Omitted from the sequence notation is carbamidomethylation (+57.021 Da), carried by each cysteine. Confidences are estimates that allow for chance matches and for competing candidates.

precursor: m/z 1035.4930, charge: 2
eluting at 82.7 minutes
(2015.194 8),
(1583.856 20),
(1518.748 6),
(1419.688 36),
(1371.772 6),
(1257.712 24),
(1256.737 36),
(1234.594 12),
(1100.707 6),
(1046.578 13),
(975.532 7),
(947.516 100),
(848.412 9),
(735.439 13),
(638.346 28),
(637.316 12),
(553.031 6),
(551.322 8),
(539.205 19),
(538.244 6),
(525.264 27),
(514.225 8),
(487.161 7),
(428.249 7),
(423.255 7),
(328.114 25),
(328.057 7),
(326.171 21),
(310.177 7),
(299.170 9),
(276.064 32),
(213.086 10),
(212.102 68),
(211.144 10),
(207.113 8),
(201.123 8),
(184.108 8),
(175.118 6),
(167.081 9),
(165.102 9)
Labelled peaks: 310.177 [y2] | 423.255 [y3] | 551.322 [y4] | 735.439 [y6] | 947.516 [y8] | 1046.578 [y9] | 1256.737 [y11] | 1371.772 [y12] | 1583.856 [y14] | 276.064 [b2] | 487.161 [b4] | 326.171 [int(DPL)] | 328.114 [int(PDD)] | 525.264 [int(PDIAQ)] | 637.316 [int(PDDPLV)]
Peptide matches:
#1 CDPNPDDPLVPDIAQIYK (99%)
Mods: only the fixed ones | Formula: C91H140N22O31S | Share of listed intensity explained: 50% | Cleavages seen: 10 of 17 | Protein match: Ubiquitin-conjugating enzyme E2 D1 (UBE2D1, P51668) | Taxon: Homo sapiens | Stretches of unproven order: C1-D2, P3-N4, P5-D6, P8-L9, P11-D12, I13-A14, Y17-K18

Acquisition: The biological material was derived from Homo sapiens. Leukocyte subsets isolated from blood by positive magnetic enrichment of CD14, CD4, CD8, CD19 and CD56; quantitative proteome analysis by LC-MS/MS on a Q Exactive. Conditions of this sample: clinical group: rheumatoid arthritis; material: CD14+ monocytes; treatment: tocilizumab; time: 4 months; method: LC-MS/MS Q Exactive. The fragmentation method was HCD.